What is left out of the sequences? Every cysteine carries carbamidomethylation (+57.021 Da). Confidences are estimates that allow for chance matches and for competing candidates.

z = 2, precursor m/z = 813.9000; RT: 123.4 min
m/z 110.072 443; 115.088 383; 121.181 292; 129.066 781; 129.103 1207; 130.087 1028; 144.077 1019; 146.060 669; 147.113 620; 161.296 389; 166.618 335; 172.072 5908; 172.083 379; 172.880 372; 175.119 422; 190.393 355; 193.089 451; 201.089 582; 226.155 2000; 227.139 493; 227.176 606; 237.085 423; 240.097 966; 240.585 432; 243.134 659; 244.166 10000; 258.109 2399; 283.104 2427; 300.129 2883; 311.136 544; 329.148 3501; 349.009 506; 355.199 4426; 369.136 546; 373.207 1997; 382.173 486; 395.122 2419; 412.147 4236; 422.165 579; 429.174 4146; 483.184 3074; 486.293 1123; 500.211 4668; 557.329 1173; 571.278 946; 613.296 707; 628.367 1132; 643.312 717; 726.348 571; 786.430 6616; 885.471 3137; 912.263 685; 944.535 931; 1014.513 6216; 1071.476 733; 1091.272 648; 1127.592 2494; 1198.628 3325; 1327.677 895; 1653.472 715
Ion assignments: y1 +K = 147.113 | y2 +P = 244.166 | y3 +E = 373.207 | y4 +L = 486.293 | y5 +A = 557.329 | y6 +A = 628.367 | y8 +EQ = 885.471 | y9 +E = 1014.513 | y10 +L = 1127.592 | y11 +A = 1198.628 | y12 +E = 1327.677 | b1 +(+43.01)-Q = 172.072 | b2 +Q = 300.129 | b3 +E = 429.174 | b4 +A = 500.211 | b5 +L = 613.296 | y1-H2O = 129.103 | y1-NH3 = 130.087 | y2-H2O = 226.155 | y2-NH3 = 227.139 | y3-H2O = 355.199 | b2-NH3 = 283.104 | b3-NH3 = 412.147 | b4-NH3 = 483.184 | a1 = 144.077 | int EA = 201.089 | int QE-H2O = 240.097 | int LE = 243.134 | int QE = 258.109 | int QEA-H2O = 311.136 | int QEA = 329.148
Rank 1: (+43.01)-QQEALEEQAALEPK (0.99)
Mods: carbamylation on the N-terminus | Elemental formula: C68H111N19O27 | Calculated monoisotopic mass: 1625.7897 Da | Bond coverage: 12 of 13 | Organism: Homo sapiens | Precursor neutral mass: 1625.785 Da | Order not shown by the fragments: E7-Q8

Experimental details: Sample from Homo sapiens. Conditions of this sample: strain: HEK293T; material: cells; method: Q Exactive, data-dependent MS/MS. Digestion was done with trypsin. Ion dissociation was performed by HCD.